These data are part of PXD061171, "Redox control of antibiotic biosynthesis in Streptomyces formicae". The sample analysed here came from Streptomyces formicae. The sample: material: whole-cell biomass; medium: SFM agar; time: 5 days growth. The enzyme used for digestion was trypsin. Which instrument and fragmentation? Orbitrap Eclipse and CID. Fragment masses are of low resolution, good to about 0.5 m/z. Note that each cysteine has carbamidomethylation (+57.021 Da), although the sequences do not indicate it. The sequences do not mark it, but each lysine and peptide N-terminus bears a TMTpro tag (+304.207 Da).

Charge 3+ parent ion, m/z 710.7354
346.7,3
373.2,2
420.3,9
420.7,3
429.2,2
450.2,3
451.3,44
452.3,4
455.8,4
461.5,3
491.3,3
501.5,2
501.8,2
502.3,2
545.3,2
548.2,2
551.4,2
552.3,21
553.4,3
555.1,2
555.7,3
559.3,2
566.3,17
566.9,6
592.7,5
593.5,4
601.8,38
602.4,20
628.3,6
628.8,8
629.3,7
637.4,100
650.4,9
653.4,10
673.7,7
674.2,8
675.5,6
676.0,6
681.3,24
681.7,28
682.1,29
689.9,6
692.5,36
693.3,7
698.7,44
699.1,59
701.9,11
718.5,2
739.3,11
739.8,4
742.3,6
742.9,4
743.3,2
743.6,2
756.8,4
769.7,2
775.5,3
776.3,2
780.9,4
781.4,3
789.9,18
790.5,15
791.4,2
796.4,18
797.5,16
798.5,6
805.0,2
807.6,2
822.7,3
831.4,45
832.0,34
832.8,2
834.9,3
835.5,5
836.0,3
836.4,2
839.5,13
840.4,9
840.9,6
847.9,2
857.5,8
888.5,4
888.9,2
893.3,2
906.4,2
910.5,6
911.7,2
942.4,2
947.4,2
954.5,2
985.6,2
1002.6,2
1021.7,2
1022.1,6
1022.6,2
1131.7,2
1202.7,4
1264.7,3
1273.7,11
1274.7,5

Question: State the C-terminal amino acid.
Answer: K (lysine).

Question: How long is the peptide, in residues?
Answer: It has 14 residues.

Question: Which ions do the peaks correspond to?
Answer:
451.3,y1+
552.3,y2+
653.4,y3+
775.5,b4+
888.5,b5+
1002.6,b6+
1131.7,b7+
566.3,b7++
1202.7,b8+
601.8,b8++
1273.7,b9+
637.4,b9++
739.3,b11++
789.9,b12++
692.5,y4-H2O+
839.5,y5-H2O+
910.5,y6-H2O+
985.6,b6-NH3+
701.9,b10-H2O++
831.4,b13-H2O++
452.3,y1+ iso1
553.4,y2+ iso1
693.3,y4-H2O+ iso1
911.7,y6-H2O+ iso1
1274.7,b9+ iso1

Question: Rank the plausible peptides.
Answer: LEIDLNEAAFGTTK
Confidence in the match: secure
Next best: -

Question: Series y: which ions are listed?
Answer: y1, y2 and y3.

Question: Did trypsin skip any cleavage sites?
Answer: The peptide contains none.